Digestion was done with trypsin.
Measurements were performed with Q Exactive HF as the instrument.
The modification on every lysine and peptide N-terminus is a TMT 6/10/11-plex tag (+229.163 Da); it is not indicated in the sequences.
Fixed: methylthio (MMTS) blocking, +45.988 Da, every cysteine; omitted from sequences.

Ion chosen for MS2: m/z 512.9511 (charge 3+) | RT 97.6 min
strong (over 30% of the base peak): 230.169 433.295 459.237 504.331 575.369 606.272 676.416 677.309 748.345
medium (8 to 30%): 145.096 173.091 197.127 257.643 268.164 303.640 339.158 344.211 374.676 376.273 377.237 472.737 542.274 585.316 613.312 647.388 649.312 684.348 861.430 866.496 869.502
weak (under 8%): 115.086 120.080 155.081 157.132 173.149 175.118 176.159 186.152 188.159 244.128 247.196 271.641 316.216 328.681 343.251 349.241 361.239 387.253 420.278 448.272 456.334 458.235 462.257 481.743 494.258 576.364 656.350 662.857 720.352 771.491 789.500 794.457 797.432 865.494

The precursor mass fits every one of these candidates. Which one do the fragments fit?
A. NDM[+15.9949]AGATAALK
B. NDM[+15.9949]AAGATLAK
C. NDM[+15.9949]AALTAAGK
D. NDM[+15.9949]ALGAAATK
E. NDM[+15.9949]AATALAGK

Candidate C, NDM[+15.9949]AALTAAGK. Totals of matched b and y ions: 6 for A, 7 for B, 12 for C, 5 for D and 9 for E.

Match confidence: very high
Peak annotations:
b2	459.24
y2	433.30
y3	504.33
tag ion	230.17
b5	748.35
b4	677.31
b3	606.27
y4	575.37
y5	676.42
b4-CH4SO	613.31
b5-CH4SO	684.35
b3-CH4SO	542.27
y1	376.27
b1	344.21
b6	861.43
a4	649.31
int. TA-CO	145.10
int. TA	173.09
a1	316.22
a5	720.35
y6-H2O	771.49
b6-CH4SO	797.43
y6	789.50
int. TAA	244.13
int. TA-H2O	155.08